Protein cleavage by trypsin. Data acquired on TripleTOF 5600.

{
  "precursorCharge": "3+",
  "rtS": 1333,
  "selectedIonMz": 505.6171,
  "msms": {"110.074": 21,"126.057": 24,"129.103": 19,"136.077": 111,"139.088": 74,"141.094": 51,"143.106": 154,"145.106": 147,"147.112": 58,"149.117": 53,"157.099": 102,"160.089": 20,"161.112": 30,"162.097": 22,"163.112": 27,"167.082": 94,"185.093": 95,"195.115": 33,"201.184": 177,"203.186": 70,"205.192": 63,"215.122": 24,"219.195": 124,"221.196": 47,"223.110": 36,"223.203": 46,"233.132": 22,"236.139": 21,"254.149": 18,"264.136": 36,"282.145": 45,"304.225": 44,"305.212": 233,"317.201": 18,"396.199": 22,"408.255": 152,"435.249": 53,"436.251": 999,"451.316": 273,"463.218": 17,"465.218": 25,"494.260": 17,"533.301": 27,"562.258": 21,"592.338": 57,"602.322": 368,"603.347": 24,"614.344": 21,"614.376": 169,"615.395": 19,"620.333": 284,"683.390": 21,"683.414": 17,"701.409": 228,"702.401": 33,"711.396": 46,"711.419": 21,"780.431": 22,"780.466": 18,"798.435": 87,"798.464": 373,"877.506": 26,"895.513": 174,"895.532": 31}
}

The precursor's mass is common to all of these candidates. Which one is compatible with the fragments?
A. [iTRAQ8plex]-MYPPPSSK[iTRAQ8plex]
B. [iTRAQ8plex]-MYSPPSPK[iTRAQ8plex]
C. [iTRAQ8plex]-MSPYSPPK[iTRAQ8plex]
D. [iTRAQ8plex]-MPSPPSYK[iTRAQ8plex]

D, which is [iTRAQ8plex]-MPSPPSYK[iTRAQ8plex]. Matched b and y ions by option: 2 for A, 2 for B, 4 for C and 8 for D.

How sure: secure
Interpreted peaks: 451.32 is y1 +K[iTRAQ8plex], 614.38 is y2 +Y, 701.41 is y3 +S, 798.46 is y4 +P, 895.51 is y5 +P, 436.25 is b1 +[iTRAQ8plex]-M, 533.30 is b2 +P, 620.33 is b3 +S, 683.39 is y3-18, 877.51 is y5-18, 602.32 is b3-18, 408.26 is a1, 592.34 is a3, 282.15 is int(PSP), 136.08 is imm. Y, 305.21 is intact tag